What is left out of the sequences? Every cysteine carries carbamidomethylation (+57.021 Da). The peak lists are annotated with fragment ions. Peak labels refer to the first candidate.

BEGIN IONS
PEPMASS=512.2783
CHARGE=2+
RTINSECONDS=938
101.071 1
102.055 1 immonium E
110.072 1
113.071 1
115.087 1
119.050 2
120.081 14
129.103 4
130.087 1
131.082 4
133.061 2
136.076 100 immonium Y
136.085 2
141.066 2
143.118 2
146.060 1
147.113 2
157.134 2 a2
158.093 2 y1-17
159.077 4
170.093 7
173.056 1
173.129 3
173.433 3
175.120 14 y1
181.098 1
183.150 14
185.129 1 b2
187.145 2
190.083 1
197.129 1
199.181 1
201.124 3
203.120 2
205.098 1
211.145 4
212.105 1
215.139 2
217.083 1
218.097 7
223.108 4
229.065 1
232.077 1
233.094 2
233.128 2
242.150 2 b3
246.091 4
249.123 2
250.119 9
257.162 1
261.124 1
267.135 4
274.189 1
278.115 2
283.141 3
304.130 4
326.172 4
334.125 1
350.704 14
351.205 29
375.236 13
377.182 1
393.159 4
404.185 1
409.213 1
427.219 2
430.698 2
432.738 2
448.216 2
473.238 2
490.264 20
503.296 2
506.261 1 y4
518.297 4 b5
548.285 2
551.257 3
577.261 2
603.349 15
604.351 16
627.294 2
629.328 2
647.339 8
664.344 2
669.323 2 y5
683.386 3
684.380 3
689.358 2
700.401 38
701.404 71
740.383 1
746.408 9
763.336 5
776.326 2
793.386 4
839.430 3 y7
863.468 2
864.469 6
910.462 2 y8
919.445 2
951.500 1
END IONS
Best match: LAGLYTETR
Probability: 98%
PTMs: none | Formula: C45H74N12O15 | Monoisotopic mass: 1022.5397 Da | Precursor mass error: +2.3 ppm | Cleavages seen: 6 of 8 | Measured neutral mass: 1022.542 Da | Residues whose order the peaks leave open: T6-T8

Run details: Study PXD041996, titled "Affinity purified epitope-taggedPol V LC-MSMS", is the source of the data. The specimen is from Arabidopsis thaliana. Sample conditions: strain: T87 cell line; material: cultured cells; genotype: stably expressing 3xFLAG-10xHis-NRPE1 and GFP; extract: anti-FLAG affinity purified Pol V complex; medium: JPL3 medium. Proteolysis was carried out with trypsin. Data were collected with HCD fragmentation on Q Exactive.